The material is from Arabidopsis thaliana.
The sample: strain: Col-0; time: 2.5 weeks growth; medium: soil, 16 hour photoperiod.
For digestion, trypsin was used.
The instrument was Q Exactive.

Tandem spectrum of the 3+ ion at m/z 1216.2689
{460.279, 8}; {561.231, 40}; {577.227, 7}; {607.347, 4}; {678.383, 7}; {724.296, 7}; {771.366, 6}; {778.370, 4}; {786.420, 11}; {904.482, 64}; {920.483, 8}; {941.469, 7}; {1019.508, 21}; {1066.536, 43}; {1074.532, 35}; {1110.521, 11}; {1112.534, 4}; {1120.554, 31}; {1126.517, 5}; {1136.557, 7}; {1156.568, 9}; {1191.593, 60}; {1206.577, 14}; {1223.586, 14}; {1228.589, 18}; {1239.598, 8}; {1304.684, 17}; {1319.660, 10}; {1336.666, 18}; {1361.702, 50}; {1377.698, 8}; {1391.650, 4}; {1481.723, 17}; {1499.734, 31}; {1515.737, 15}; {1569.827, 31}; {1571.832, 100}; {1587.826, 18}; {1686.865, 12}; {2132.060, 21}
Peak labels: -
Candidate peptides: no reliable match
Observed mass: 3645.785 Da